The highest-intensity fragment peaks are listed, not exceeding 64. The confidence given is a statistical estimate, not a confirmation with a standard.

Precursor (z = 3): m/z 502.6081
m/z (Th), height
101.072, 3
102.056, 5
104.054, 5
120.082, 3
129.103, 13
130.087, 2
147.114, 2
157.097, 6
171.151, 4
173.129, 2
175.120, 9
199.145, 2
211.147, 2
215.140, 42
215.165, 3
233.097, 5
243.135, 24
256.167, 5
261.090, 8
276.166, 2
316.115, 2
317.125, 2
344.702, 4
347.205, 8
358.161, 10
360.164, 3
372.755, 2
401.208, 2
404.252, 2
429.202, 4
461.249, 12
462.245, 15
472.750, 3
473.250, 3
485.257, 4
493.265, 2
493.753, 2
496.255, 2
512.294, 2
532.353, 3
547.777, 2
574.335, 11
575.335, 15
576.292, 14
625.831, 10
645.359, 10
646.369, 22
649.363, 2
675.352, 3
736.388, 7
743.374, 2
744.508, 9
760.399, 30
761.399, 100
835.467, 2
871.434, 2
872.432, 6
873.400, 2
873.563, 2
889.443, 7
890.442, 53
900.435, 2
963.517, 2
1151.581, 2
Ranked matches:
1) GVVVGMQVSHSHIR - 99%
Elemental formula: C64H108N22O18S
Mass error: +6.1 ppm
Share of listed intensity explained: 16%
Cleavages seen: 10 of 13
Source protein: Large ribosomal subunit protein bL28 (rpmB, A0A1M6KG55)
Protein positions: 11-24
Precursor neutral mass: 1504.802 Da
Order not shown by the fragments: G1-V2, S11-I13
Fragment annotation: 101.072 imm(Q) | 104.054 imm(M) | 129.103 a2+ | 157.097 b2+ | 175.120 y1+ | 256.167 b3+ | 473.250 y8-H2O++ | 512.294 y4+ | 547.777 y9++ | 576.292 y10++ | 625.831 y11++ | 649.363 y5+ | 675.352 y12++ | 736.388 y6+ | 835.467 y7+ | 963.517 y8+ | 1151.581 y10+
Probably mixed in: IEDALNATR, 2+, precursor 501.77. Ions: 243.135 b2+ | 276.166 y2+ | 347.205 y3+ | 358.161 b3+ | 429.202 b4+ | 461.249 y4+ | 574.335 y5+ | 760.399 y7+ | 889.443 y8+

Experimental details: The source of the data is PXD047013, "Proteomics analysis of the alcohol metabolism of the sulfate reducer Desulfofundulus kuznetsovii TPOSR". The sample was obtained from Desulfofundulus sp. TPOSR. Enzymatic digestion was performed using trypsin. Mass spectrometer Orbitrap Exploris 480, fragmentation HCD.